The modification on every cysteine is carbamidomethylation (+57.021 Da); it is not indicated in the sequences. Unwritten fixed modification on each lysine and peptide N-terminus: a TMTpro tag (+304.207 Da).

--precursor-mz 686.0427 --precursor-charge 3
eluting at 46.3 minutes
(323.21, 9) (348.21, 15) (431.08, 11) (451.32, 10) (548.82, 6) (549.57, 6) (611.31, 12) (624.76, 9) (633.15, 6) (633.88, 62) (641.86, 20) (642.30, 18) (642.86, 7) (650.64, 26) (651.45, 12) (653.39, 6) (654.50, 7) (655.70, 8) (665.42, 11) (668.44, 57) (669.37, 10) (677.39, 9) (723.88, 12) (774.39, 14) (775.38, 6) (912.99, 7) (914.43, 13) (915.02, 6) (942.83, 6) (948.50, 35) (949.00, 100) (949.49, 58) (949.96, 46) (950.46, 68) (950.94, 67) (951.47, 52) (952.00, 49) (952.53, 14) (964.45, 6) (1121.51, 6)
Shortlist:
1. KAGACGEYCK: 70%
2. another sequence or form: 30%
Precursor neutral mass: 2055.106 Da
Ions assigned:
(323.21, 9) [?] (348.21, 15) [?] (431.08, 11) [?] (451.32, 10) [y1+] (548.82, 6) [b5++] (549.57, 6) [?] (611.31, 12) [y2+] (624.76, 9) [y8++] (633.15, 6) [?] (633.88, 62) [?] (641.86, 20) [b7++] (642.30, 18) [?] (642.86, 7) [?] (650.64, 26) [?] (651.45, 12) [?] (653.39, 6) [?] (654.50, 7) [?] (655.70, 8) [?] (665.42, 11) [?] (668.44, 57) [?] (669.37, 10) [?] (677.39, 9) [?] (723.88, 12) [b8++] (774.39, 14) [y3+] (775.38, 6) [y3+ isotope] (912.99, 7) [?] (914.43, 13) [?] (915.02, 6) [?] (942.83, 6) [?] (948.50, 35) [?] (949.00, 100) [?] (949.49, 58) [?] (949.96, 46) [?] (950.46, 68) [?] (950.94, 67) [?] (951.47, 52) [?] (952.00, 49) [?] (952.53, 14) [?] (964.45, 6) [?] (1121.51, 6) [?]

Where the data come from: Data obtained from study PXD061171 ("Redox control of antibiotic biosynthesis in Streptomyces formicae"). organism=Streptomyces formicae. Experimental condition: material: whole-cell biomass; medium: SFM agar; time: 5 days growth. The enzyme used for digestion was trypsin. Fragmentation by CID; spectra measured on Orbitrap Eclipse. The fragment scans are low resolution (about ±0.5 m/z).